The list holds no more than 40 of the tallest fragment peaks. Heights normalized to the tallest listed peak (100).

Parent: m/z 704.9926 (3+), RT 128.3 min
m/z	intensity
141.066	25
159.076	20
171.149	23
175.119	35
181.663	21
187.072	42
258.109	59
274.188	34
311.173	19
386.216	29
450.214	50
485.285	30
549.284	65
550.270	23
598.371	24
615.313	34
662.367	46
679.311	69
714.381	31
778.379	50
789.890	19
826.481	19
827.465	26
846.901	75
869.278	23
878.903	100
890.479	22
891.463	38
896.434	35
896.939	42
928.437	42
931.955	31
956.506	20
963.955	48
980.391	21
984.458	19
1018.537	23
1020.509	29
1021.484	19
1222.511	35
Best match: ADAVDDEELLELVEM[+15.9949]EVR with a sodium ion in place of a proton (+21.982 Da) (unlocalised), fairly confident
Source protein: Elongation factor Tu (tuf, P9WNN1); Protein positions: 140-157; Protein's organism: Mycobacterium tuberculosis; Measured neutral mass: 2111.956 Da
Peak identities: 878.903 is y14++, 846.901 is y14-CH4SO++, 679.311 is y5, 258.109 is b3, 778.379 is y6, 963.955 is y16++, 896.939 is y15-CH4SO++ isotope, 928.437 is y15++, 187.072 is b2, 891.463 is y7, 1222.511 is b11, 175.119 is y1, 896.434 is y15-CH4SO++, 615.313 is y5-CH4SO, 274.188 is y2, 714.381 is y6-CH4SO, 931.955 is y16-CH4SO++, 1020.509 is y8, 827.465 is y7-CH4SO, 550.270 is y4, 980.391 is b9, 159.076 is a2, 956.506 is y8-CH4SO

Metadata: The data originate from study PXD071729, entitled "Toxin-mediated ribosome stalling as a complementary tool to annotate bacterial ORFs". The sample material stems from Mycobacterium tuberculosis H37Rv. The proteins had been digested by trypsin. Instrument used: Orbitrap Eclipse.